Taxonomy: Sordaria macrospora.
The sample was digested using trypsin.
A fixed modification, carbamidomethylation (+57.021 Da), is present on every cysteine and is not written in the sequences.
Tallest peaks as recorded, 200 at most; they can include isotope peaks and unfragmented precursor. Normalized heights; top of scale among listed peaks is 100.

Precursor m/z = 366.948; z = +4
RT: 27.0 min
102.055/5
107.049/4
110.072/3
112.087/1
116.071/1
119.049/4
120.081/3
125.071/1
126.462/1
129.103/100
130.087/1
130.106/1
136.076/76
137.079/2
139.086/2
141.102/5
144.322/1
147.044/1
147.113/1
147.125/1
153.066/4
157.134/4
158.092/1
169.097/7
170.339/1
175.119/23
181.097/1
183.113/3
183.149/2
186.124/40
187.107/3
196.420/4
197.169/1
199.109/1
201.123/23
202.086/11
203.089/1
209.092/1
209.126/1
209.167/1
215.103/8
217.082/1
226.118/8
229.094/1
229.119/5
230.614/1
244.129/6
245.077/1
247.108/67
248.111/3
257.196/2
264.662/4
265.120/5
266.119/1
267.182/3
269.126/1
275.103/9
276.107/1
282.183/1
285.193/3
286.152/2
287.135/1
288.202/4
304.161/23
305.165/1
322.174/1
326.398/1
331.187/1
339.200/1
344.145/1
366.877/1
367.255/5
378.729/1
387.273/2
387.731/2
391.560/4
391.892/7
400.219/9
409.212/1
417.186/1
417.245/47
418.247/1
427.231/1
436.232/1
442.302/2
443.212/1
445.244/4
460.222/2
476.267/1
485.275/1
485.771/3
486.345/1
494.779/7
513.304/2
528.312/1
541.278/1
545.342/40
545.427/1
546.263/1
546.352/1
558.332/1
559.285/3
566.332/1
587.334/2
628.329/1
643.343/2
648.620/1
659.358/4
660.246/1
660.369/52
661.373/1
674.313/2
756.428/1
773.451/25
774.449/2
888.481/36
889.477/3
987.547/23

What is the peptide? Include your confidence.
EYGKVDLDKIER 99%

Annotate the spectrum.
175.119 = y1, 304.161 = y2, 417.245 = y3, 209.126 = y3²⁺, 545.342 = y4, 660.369 = y5, 773.451 = y6, 888.481 = y7, 987.547 = y8, 391.560 = y10³⁺, 158.092 = y1-NH3, 286.152 = y2-H2O, 287.135 = y2-NH3, 400.219 = y3-NH3, 528.312 = y4-NH3, 264.662 = y4-NH3²⁺, 643.343 = y5-NH3, 322.174 = y5-NH3²⁺, 756.428 = y6-NH3, 436.232 = y7-NH3²⁺, 485.275 = y8-H2O²⁺, 659.358 = y11-H2O²⁺, 275.103 = b2-H2O, 460.222 = b4-H2O, 230.614 = b4-H2O²⁺, 559.285 = b5-H2O, 674.313 = b6-H2O, 102.055 = a1, 265.120 = a2, 186.124 = int(GK), 187.107 = int(VD-CO), 201.123 = int(DL-CO), 215.103 = int(VD), 229.119 = int(DL), 244.129 = int(DK), 285.193 = int(GKV), 344.145 = int(DLD), 443.212 = int(VDLD), 112.087 = R-NH3 immonium, 136.076 = Y immonium, 137.079 = Y immonium M+1, 276.107 = b2-H2O M+1, 305.165 = y2 M+1, 418.247 = y3 M+1, 661.373 = y5 M+1, 774.449 = y6 M+1, 889.477 = y7 M+1

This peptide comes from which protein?
Charged multivesicular body protein 5 (SMACR_06088, A0A8S8ZT05), residues 121 to 132.

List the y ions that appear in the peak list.
y1, y2, y3, y4, y5, y6, y7, y8 and y10.